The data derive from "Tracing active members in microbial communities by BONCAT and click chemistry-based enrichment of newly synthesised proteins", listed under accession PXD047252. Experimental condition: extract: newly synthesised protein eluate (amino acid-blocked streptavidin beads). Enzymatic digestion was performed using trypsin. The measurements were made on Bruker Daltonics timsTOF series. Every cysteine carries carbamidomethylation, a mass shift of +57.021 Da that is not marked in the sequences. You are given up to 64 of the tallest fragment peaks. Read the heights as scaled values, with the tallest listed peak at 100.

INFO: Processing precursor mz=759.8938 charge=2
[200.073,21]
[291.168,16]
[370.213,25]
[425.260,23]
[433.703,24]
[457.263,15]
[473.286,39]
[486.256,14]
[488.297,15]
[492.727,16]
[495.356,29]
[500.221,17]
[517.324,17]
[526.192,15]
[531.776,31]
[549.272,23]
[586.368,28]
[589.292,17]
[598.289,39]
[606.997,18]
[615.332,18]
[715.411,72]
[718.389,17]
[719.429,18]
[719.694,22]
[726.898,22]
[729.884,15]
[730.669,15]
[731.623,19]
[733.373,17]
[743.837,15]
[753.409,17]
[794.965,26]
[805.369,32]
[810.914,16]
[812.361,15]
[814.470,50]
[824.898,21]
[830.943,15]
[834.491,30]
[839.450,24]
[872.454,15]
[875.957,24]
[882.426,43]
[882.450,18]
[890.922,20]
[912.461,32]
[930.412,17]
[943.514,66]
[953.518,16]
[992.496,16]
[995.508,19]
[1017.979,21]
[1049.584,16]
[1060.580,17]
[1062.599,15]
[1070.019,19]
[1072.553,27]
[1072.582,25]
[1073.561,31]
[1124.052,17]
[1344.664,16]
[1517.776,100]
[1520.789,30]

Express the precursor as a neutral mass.
Subtract 1.00728 from the m/z and multiply the result by 2: 1517.773 Da.

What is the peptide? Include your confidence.
FGEIEEVELGRIQ, probability 99%

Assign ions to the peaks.
y4+ (473.286), y5+ (586.368), y6+ (715.411), y7+ (814.470), y8+ (943.514), y9+ (1072.553), y9+ isotope (1073.561)

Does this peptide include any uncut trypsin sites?
missed=1; after R11.

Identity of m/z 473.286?
Ion: y4+. m/z: 473.286. Corresponds to the last 4 residues (GRIQ), charge 1+.

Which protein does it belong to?
Dihydrolipoyllysine-residue acetyltransferase component of pyruvate dehydrogenase complex (aceF, P06959, Escherichia coli), residues 397 to 409.

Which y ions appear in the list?
y4, y5, y6, y7, y8 and y9.